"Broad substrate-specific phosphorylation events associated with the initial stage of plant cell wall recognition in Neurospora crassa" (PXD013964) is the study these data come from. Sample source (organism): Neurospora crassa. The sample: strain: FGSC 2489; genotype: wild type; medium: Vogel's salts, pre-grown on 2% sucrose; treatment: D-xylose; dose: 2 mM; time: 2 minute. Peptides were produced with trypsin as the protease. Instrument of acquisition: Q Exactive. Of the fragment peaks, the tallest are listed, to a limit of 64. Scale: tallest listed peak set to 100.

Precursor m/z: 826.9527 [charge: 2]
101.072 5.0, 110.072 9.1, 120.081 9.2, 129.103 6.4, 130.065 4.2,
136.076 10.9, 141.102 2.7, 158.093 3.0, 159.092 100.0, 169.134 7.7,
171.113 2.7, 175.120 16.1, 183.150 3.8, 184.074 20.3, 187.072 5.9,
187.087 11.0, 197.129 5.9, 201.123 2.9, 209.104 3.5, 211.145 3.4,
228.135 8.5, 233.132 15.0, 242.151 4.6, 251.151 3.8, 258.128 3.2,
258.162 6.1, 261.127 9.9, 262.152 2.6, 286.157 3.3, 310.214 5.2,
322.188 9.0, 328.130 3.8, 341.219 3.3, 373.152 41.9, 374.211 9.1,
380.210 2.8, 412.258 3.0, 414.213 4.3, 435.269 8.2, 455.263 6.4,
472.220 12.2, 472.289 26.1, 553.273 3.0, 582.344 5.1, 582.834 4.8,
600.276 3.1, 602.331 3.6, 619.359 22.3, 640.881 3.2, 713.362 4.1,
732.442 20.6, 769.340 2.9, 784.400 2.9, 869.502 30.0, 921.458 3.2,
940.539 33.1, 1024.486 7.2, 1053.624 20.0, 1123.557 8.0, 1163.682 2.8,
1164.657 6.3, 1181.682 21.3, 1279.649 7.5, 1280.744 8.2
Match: DAWVQLAHLFPLSR
Match confidence: firm
Bonds covered: 11 of 13; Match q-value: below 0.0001; Protein match: mRNA processing protein (NCU00395, Q7RYR5); Protein's organism: Neurospora crassa; Precursor neutral mass: 1651.891 Da; Residues the ladder does not order: D1-A2, P11-L12
Interpreted peaks:
101.072 5.0 immonium Q, 110.072 9.1 immonium H, 120.081 9.2 immonium F, 129.103 6.4 ?, 130.065 4.2 ?,
136.076 10.9 ?, 141.102 2.7 ?, 158.093 3.0 y1-NH3, 159.092 100.0 immonium W, 169.134 7.7 ?,
171.113 2.7 ?, 175.120 16.1 y1, 183.150 3.8 PL-CO internal, 184.074 20.3 ?, 187.072 5.9 b2,
187.087 11.0 ?, 197.129 5.9 ?, 201.123 2.9 LS internal, 209.104 3.5 AH internal, 211.145 3.4 PL internal,
228.135 8.5 VQ internal, 233.132 15.0 ?, 242.151 4.6 QL internal, 251.151 3.8 HL internal, 258.128 3.2 ?,
258.162 6.1 WV-CO internal, 261.127 9.9 ?, 262.152 2.6 y2, 286.157 3.3 WV internal, 310.214 5.2 ?,
322.188 9.0 LAH internal, 328.130 3.8 ?, 341.219 3.3 VQL internal, 373.152 41.9 b3, 374.211 9.1 ?,
380.210 2.8 ?, 412.258 3.0 VQLA internal, 414.213 4.3 WVQ internal, 435.269 8.2 LAHL internal, 455.263 6.4 y4-NH3,
472.220 12.2 b4, 472.289 26.1 y4, 553.273 3.0 ?, 582.344 5.1 y10-H2O²⁺, 582.834 4.8 y10-NH3²⁺,
600.276 3.1 b5, 602.331 3.6 y5-NH3, 619.359 22.3 y5, 640.881 3.2 y11²⁺, 713.362 4.1 b6,
732.442 20.6 y6, 769.340 2.9 ?, 784.400 2.9 b7, 869.502 30.0 y7, 921.458 3.2 b8,
940.539 33.1 y8, 1024.486 7.2 ?, 1053.624 20.0 y9, 1123.557 8.0 ?, 1163.682 2.8 y10-H2O,
1164.657 6.3 y10-NH3, 1181.682 21.3 y10, 1279.649 7.5 ?, 1280.744 8.2 y11